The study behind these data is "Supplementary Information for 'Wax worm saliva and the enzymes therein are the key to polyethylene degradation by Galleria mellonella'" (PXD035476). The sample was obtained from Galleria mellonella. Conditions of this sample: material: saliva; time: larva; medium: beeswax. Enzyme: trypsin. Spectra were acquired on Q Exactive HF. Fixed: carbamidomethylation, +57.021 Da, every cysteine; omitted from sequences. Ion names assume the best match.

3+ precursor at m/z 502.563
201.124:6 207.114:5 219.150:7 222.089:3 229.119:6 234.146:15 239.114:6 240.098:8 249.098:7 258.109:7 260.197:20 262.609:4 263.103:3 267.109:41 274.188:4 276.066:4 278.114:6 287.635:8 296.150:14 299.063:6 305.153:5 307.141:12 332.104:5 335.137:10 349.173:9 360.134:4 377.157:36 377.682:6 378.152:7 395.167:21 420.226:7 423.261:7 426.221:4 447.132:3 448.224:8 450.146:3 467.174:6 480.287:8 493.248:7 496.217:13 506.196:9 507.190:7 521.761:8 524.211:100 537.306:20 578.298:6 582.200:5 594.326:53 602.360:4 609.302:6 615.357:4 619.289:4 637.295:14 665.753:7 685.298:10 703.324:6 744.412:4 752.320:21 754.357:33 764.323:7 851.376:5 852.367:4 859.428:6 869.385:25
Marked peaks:
- 260.197: y2
- 423.261: y3
- 480.287: y4
- 537.306: y5
- 594.326: y6
- 754.357: y7
- 377.682: y7++
- 869.385: y8
- 267.109: b2
- 395.167: b3
- 524.211: b4
- 262.609: b4++
- 637.295: b5
- 752.320: b6
- 851.376: y8-H2O
- 249.098: b2-H2O
- 377.157: b3-H2O
- 506.196: b4-H2O
- 507.190: b4-NH3
- 619.289: b5-H2O
- 239.114: a2
- 496.217: a4
- 609.302: a5
- 201.124: int. ID-CO
- 229.119: int. ID
- 240.098: int. EQ-H2O
- 258.109: int. EQ
- 276.066: int. DC
- 278.114: int. GGY
- 332.104: int. CGGG
- 335.137: int. GGGY
Interpretation: HEQEIDCGGGYLK
Confidence in the match: 0.99
Mods: only the fixed ones
Elemental formula: C63H96N18O23S
Calculated mass: 1504.6616 Da
Matched intensity: 71%
Stretches of unproven order: H1-E2, L12-K13